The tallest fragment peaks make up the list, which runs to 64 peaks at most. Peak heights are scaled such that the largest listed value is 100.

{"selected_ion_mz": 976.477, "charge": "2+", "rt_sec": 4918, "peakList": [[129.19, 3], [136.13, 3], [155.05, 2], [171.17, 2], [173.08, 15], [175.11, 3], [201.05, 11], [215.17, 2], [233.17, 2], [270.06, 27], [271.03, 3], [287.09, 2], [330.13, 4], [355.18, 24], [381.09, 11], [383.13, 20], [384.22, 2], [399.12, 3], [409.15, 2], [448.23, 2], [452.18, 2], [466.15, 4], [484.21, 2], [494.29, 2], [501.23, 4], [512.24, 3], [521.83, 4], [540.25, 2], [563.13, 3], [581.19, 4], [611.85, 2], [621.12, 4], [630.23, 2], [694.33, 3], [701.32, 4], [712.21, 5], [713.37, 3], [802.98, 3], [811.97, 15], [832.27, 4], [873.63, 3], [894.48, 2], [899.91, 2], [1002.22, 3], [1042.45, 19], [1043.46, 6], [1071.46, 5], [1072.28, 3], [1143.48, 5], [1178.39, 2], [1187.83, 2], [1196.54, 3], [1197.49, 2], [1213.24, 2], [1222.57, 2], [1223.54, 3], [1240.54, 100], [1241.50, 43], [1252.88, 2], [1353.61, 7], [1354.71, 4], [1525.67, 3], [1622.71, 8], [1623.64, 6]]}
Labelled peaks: 1240.54 y10+, 1241.50 y10+ isotope, 1042.45 y8+, 811.97 y14++, 173.08 a2+, 201.05 b2+, 1622.71 y14+, 1353.61 y11+, 1043.46 y8+ isotope, 1623.64 y14+ isotope, 712.21 b7+, 1143.48 y9+, 581.19 b6-H2O+, 1354.71 y11+ isotope, 330.13 b3+, 501.23 y3+, 832.27 y6+, 701.32 y5+, 521.83 y8++, 466.15 b5-H2O+, 399.12 a4+, 136.13 Imm-Y, 175.11 y1+, 694.33 b7-H2O+, 713.37 b7+ isotope, 1525.67 y13+, 630.23 y4+, 1222.57 y10-H2O+, 409.15 b4-H2O+
Proposed peptides: {"SIEPGDIPTPLMAEYYR": "99%"}
Elemental formula: C88H134N20O28S
Intensity explained: 65%
Cleavages seen: 12 of 16
Order not shown by the fragments: S1-I2, G5-D6, P10-L11

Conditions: Proteins were proteolysed with trypsin. Setup: Orbitrap Fusion, HCD. Fragment tolerance: 0.5 m/z.